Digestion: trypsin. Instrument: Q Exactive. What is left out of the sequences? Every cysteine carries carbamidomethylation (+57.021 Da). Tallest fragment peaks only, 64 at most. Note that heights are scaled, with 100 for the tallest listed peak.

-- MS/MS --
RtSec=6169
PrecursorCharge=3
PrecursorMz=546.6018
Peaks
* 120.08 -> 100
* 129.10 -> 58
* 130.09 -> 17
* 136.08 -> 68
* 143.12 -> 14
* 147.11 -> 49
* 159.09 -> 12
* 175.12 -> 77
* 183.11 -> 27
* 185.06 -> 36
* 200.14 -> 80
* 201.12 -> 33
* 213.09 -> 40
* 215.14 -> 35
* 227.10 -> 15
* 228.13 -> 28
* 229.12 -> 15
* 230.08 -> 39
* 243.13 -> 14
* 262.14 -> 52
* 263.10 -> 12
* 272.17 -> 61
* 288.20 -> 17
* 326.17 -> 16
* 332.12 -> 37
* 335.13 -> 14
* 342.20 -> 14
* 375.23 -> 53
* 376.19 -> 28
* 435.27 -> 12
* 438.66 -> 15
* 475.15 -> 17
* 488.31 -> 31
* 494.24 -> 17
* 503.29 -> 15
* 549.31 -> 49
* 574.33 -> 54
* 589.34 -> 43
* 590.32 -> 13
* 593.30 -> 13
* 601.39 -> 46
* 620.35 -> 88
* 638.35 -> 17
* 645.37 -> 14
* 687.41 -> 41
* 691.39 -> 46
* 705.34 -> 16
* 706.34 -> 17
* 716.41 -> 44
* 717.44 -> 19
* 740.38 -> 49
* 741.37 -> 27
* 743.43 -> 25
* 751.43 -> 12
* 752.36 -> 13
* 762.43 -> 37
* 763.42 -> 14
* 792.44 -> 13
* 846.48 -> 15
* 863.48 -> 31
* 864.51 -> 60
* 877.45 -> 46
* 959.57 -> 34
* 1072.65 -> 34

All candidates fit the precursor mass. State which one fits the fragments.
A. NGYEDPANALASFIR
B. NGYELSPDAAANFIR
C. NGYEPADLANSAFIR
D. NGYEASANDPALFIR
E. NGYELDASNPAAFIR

The answer is B, NGYELSPDAAANFIR. Matched b and y ions stand at 4 for A, 9 for B, 4 for C, 4 for D and 4 for E.

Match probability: 99%
Fragment ions:
* 175.12 = y1+
* 288.20 = y2+
* 435.27 = y3+
* 549.31 = y4+
* 620.35 = y5+
* 691.39 = y6+
* 762.43 = y7+
* 877.45 = y8+
* 335.13 = b3+
* 120.08 = imm F
* 136.08 = imm Y
Another precursor seems to contribute: DNFDLIIDK [z=2] - y1+ 147.11, b2+ 230.08, y2+ 262.14, y3+ 375.23, y4+ 488.31, y5+ 601.39, y6+ 716.41, y7+ 863.48